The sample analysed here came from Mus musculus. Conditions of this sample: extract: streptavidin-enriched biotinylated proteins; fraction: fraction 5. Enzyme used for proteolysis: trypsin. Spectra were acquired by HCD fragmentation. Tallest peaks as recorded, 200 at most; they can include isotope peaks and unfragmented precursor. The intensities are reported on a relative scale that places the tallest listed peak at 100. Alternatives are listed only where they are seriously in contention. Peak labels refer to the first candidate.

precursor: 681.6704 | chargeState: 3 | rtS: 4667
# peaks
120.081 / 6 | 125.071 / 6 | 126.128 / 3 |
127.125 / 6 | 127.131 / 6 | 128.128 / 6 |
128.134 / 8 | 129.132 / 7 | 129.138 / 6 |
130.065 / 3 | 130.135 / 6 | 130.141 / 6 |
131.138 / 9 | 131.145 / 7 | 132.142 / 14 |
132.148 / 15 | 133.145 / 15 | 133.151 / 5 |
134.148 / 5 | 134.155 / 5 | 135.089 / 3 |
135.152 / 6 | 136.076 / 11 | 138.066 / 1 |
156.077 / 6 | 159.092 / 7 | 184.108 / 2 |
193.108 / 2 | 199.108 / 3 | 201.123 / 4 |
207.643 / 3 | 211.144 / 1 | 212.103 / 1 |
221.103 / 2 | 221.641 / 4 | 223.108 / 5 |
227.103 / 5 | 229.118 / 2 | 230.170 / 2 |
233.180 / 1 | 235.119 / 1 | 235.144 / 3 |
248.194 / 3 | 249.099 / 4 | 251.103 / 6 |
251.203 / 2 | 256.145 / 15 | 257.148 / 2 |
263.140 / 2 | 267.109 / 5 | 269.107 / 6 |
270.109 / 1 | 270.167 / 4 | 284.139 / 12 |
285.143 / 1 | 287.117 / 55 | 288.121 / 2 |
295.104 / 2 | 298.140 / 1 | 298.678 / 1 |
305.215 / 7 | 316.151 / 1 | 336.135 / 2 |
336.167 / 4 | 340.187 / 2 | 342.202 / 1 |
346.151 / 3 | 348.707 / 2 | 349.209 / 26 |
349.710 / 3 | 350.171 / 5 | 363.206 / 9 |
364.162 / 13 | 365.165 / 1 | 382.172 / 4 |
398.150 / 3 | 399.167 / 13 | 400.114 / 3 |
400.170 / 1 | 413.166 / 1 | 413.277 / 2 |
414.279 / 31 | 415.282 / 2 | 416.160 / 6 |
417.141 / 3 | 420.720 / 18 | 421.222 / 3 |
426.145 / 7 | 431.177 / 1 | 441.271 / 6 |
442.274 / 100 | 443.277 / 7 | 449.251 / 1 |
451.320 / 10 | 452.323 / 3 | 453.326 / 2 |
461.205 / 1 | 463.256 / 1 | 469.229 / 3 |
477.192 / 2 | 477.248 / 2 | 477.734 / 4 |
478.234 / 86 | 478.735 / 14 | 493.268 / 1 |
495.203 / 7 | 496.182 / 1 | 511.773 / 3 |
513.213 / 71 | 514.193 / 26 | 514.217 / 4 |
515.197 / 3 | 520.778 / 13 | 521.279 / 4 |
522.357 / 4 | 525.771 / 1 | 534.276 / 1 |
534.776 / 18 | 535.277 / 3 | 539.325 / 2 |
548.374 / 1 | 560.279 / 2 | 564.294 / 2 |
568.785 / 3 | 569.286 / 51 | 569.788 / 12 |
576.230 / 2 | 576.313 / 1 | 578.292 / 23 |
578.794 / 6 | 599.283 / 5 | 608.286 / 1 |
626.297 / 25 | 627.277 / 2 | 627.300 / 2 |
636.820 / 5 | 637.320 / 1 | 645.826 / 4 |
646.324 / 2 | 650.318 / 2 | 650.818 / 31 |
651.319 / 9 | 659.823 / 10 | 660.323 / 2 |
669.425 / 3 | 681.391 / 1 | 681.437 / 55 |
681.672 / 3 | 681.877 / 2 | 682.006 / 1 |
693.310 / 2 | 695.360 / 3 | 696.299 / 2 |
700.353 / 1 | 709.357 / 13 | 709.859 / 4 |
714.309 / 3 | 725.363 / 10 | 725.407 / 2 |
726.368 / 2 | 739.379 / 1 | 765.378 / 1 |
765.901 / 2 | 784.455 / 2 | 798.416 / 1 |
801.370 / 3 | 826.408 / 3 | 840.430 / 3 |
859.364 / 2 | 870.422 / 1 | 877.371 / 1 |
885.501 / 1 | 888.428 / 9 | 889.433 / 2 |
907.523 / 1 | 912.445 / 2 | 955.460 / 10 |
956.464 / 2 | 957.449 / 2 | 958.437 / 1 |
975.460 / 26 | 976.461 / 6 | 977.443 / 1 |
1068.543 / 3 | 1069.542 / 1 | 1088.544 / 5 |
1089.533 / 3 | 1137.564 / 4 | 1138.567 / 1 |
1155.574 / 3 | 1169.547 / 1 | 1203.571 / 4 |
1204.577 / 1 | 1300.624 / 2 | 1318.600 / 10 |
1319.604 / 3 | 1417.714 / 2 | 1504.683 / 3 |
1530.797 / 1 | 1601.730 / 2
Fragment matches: 287.117 y2, 416.160 y3, 513.213 y4, 626.297 y5, 725.363 y6, 888.428 y7, 975.460 y8, 1088.544 y9, 1203.571 y10, 1318.600 y11, 1504.683 y12, 1601.730 y13, 801.370 y13++, 442.274 b1, 221.641 b1++, 539.325 b2, 270.167 b2++, 725.407 b3, 363.206 b3++, 840.430 b4, 420.720 b4++, 955.460 b5, 478.234 b5++, 1068.543 b6, 534.776 b6++, 1155.574 b7, 578.292 b7++, 659.823 b8++, 1417.714 b9, 709.357 b9++, 1530.797 b10, 765.901 b10++, 269.107 y2-H2O, 398.150 y3-H2O, 495.203 y4-H2O, 608.286 y5-H2O, 870.422 y7-H2O, 957.449 y8-H2O, 469.229 b5-H2O++, 525.771 b6-H2O++, 1137.564 b7-H2O, 569.286 b7-H2O++, 1300.624 b8-H2O, 650.818 b8-H2O++, 700.353 b9-H2O++, 414.279 a1, 681.672 precursor+++, 199.108 int PE-CO, 201.123 int IS, 211.144 int LP, 223.108 int SY-CO, 227.103 int PE, 229.118 int DI, 235.144 int YV-CO, 249.099 int EH-H2O, 251.103 int SY, 256.145 int PW-CO, 263.140 int YV, 267.109 int EH, 284.139 int PW, 298.140 int DIS-H2O, 316.151 int DIS, 340.187 int LPE, 346.151 int PEH-H2O, 350.171 int SYV, 364.162 int PEH, 399.167 int PWD, 417.141 int WDD, 431.177 int DDIS, 463.256 int ISYV, 477.248 int LPEH, 514.193 int PWDD, 627.277 int PWDDI, 714.309 int PWDDIS, 136.076 imm. Y, 159.092 imm. W, 305.215 tag ion, 126.128 reporter ion, 127.125 reporter ion, 127.131 reporter ion, 128.128 reporter ion, 128.134 reporter ion, 129.132 reporter ion, 129.138 reporter ion, 130.135 reporter ion, 130.141 reporter ion, 131.138 reporter ion, 131.145 reporter ion, 132.142 reporter ion, 132.148 reporter ion, 133.145 reporter ion, 133.151 reporter ion, 134.148 reporter ion, 134.155 reporter ion, 135.152 reporter ion, 257.148 int PW-CO isotope, 270.109 y2-H2O isotope, 285.143 int PW isotope, 288.121 y2 isotope, 365.165 int PEH isotope, 400.170 int PWD isotope, 415.282 a1 isotope, 421.222 b4++ isotope, 443.277 b1 isotope, 478.735 b5++ isotope, 514.217 y4 isotope, 515.197 int PWDD isotope, 535.277 b6++ isotope, 569.788 b7-H2O++ isotope, 578.794 b7++ isotope, 627.300 y5 isotope, 651.319 b8-H2O++ isotope, 660.323 b8++ isotope, 682.006 precursor+++ isotope, 709.859 b9++ isotope, 726.368 y6 isotope, 889.433 y7 isotope, 956.464 b5 isotope, 976.461 y8 isotope, 1069.542 b6 isotope, 1138.567 b7-H2O isotope, 1204.577 y10 isotope, 1319.604 y11 isotope
Best hit: [+304.2071]-HPWDDISYVLPEHM, probability 99%
Chemical formula: C88[13C]7H136N20[15N]2O26S
Calculated monoisotopic mass: 2041.9892 Da
Mass error: +0.1 ppm
Backbone bonds with an ion: 12 of 13
From protein: ATP-citrate synthase (Acly, Q91V92)
Residues: 1076-1089
Observed mass: 2041.989 Da
Cleavage: one end was not made by the enzyme
Stretches of unproven order: H13-M14